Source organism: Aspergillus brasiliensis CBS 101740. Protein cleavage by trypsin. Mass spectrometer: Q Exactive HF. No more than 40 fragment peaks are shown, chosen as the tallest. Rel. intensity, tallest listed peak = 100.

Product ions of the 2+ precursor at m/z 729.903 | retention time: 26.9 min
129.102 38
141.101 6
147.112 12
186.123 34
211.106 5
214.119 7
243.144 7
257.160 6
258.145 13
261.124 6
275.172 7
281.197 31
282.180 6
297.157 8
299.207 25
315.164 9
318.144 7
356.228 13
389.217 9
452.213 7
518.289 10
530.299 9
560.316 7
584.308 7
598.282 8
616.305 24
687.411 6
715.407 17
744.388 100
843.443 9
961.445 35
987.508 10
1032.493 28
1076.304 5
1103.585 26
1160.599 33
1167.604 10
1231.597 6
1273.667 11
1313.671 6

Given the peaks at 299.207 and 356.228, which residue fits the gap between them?
The residue matching the gap of 57.021 is glycine (G), residue mass 57.021.

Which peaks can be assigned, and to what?
y1 +K: 147.112
y2 +Q: 275.172
y5 +GSV: 518.289
y7 +PE: 744.388
y8 +V: 843.443
y10 +PY: 1103.585
y11 +G: 1160.599
y12 +L: 1273.667
b2 +GK: 186.123
b3 +L: 299.207
b4 +G: 356.228
b7 +PYV: 715.407
y1-H2O: 129.102
y2-H2O: 257.160
y2-NH3: 258.145
b3-H2O: 281.197
b3-NH3: 282.180
b12-NH3: 1167.604
b12-NH3++: 584.308
PY internal: 261.124
SVQ-H2O internal: 297.157
SVQ internal: 315.164
GPY internal: 318.144
PEGSVQ internal: 598.282

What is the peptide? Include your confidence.
GKLGPYVPEGSVQK [0.99]